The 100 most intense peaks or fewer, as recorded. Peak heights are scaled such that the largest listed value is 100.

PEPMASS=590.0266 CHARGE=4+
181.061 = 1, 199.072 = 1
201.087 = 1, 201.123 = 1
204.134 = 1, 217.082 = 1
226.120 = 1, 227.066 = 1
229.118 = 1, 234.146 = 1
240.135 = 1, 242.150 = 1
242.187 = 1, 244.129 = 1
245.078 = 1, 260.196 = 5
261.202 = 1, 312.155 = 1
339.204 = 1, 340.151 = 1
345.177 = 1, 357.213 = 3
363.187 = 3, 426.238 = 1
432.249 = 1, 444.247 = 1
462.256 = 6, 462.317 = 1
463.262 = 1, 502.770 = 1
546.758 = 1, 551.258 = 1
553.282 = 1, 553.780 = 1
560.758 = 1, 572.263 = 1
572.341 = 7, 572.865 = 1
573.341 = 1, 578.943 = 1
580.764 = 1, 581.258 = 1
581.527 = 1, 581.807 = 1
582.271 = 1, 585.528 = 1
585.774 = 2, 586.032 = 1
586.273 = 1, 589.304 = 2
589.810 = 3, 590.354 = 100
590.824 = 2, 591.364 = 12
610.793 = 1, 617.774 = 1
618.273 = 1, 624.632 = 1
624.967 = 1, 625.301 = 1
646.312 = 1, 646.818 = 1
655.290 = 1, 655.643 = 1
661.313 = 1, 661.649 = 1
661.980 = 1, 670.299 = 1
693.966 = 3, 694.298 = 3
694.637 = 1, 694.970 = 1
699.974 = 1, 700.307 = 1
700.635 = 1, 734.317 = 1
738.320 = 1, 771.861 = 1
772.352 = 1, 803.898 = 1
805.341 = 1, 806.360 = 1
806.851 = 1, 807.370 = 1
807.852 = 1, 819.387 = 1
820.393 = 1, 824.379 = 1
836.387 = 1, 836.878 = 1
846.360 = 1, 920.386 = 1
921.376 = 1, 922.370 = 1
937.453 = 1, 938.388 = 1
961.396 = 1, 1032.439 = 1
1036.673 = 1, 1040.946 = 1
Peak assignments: 260.20 y2, 432.25 y4, 819.39 y8, 553.28 y11^2+, 610.79 y12^2+, 646.31 y13^2+, 578.94 y17^3+, 624.63 y18^3+, 245.08 b2, 938.39 b8, 655.29 b12^2+, 699.97 b20^3+, 242.19 y2-18, 357.21 y3-18, 227.07 b2-18, 340.15 b3-18, 734.32 b6-18, 920.39 b8-18, 617.77 b11-18^2+, 1040.95 b20-17^2+, 217.08 a2, 585.53 precursor-18^4+, 585.77 precursor-17^4+, 345.18 int. TKD, 261.20 y2 M+1, 553.78 y11^2+ M+1, 618.27 b11-18^2+ M+1, 624.97 y18^3+ M+1, 625.30 y18^3+ M+2, 646.82 y13^2+ M+1, 700.31 b20^3+ M+1, 820.39 y8 M+1
Plausible peptides:
#1 EDIQHEADKAN(+0.98)GTKDGNTGDIK (prob. 98%)
Mods: deamidation on N11
Calculated monoisotopic mass: 2356.0779 Da
Matched intensity: 14%
Bonds covered: 11 of 21
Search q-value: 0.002

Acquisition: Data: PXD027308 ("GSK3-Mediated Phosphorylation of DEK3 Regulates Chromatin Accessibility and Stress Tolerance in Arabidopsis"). This one is from Arabidopsis thaliana. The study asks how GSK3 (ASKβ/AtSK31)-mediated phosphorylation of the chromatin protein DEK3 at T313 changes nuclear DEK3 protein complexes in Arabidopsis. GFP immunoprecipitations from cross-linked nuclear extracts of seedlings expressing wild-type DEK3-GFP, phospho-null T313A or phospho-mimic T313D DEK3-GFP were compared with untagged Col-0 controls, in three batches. Conditions of this sample: material: seedling nuclei; time: 10 days old; genotype: DEK3 T313A-GFP (phospho-null); treatment: GFP immunoprecipitation; extract: anti-GFP pull-down of cross-linked nuclear extract. Proteins were subjected to digestion with trypsin. Precursors were fragmented using HCD; instrument: Q Exactive.